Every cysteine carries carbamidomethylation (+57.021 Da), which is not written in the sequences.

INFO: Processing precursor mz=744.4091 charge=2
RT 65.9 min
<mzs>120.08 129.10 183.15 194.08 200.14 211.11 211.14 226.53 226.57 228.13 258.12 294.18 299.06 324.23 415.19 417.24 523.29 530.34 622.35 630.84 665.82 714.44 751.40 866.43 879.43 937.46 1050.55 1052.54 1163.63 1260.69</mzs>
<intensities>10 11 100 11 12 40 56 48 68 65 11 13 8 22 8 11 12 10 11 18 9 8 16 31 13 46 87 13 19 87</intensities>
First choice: VQPILADEVQTFK
Conf.: very high
Other possibilities: nothing close
Modifications: none
Elemental formula: C68H110N16O21
Mass error: +0.3 ppm
Intensity explained: 76%
Observed mass: 1486.804 Da
Stretches of unproven order: V1-Q2, Q10-T11, F12-K13
Matched peaks:
120.08  imm(F)
129.10  y1-H2O
183.15  internal PI-CO
200.14  a2
211.11  b2-NH3
211.14  internal PI
228.13  b2
294.18  y2
324.23  internal PIL
415.19  internal ADEV
523.29  y4
622.35  y5
630.84  y11++
751.40  y6
866.43  y7
937.46  y8
1050.55  y9
1163.63  y10
1260.69  y11

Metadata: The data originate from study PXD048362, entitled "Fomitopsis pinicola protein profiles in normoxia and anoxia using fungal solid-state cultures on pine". Taxonomy: Fomitopsis pinicola. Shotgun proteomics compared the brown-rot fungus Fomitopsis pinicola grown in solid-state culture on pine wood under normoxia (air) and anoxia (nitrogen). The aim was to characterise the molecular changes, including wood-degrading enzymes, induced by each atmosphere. The digest was prepared with trypsin. Data acquired on Orbitrap Exploris 480.